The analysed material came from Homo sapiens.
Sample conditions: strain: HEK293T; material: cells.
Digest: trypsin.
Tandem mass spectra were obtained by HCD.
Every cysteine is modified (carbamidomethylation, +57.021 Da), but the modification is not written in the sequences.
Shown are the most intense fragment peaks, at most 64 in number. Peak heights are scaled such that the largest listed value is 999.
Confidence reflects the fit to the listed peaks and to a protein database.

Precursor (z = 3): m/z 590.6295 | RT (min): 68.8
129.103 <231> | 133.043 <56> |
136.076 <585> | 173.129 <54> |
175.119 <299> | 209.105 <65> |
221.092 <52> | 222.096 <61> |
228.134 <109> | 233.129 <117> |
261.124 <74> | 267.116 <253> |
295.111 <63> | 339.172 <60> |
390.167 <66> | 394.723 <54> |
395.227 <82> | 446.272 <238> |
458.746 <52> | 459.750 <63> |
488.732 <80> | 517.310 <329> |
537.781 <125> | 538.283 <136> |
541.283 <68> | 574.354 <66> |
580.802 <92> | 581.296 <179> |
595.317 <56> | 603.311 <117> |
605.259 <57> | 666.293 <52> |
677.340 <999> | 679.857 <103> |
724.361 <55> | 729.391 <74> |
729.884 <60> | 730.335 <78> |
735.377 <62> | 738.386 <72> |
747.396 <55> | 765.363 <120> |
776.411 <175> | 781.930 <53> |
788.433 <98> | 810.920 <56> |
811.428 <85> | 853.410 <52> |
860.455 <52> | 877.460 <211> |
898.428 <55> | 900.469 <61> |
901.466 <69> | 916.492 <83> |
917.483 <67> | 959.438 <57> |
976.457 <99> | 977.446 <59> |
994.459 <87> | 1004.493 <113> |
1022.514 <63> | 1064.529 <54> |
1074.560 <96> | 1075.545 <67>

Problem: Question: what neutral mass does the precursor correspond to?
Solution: 1768.867 Da = 3 × (m/z − 1.00728).

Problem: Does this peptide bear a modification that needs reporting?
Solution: Nope.

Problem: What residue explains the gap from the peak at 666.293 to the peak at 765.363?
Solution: The gap is 99.070, which matches valine (V), residue mass 99.068.

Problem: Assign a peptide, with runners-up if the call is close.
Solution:
- MYNKEVQTVCAGLTR - near certain, 99%

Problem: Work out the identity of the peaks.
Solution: 175.119 (y1), 446.272 (y4), 517.310 (y5), 677.340 (y6), 339.172 (y6²⁺), 776.411 (y7), 877.460 (y8), 738.386 (y13²⁺), 295.111 (b2), 666.293 (b5), 765.363 (b6), 994.459 (b8), 810.920 (y14-H2O²⁺), 976.457 (b8-H2O), 977.446 (b8-NH3), 488.732 (b8-H2O²⁺), 267.116 (a2), 228.134 (int. VQ), 133.043 (Imm-C(cam)), 136.076 (Imm-Y), 811.428 (y14-H2O²⁺ 13C)

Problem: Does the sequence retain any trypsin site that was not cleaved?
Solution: 1, after K4.